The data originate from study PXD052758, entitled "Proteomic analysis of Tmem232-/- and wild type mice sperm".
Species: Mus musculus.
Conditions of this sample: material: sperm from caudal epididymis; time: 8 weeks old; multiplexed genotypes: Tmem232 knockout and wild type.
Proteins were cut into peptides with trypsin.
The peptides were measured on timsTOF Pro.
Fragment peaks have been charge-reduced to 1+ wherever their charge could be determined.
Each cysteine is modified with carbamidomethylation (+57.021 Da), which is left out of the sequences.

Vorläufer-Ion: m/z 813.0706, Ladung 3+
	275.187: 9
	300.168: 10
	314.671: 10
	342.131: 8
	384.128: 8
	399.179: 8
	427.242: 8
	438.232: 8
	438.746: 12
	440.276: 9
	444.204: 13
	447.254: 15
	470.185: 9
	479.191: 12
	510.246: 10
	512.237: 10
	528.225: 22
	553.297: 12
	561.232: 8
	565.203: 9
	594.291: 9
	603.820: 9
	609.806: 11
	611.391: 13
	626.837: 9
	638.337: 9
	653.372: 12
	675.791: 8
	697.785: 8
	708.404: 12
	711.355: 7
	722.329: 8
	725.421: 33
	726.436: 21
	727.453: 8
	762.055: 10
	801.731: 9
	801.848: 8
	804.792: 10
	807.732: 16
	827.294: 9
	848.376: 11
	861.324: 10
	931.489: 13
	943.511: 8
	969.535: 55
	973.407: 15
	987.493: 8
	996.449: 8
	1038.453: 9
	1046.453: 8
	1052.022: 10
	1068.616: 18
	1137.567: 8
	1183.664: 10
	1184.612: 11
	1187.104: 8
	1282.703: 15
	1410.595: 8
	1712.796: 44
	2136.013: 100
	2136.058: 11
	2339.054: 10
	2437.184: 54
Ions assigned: nothing assigned
Candidate: unassigned
Observed mass: 2436.190 Da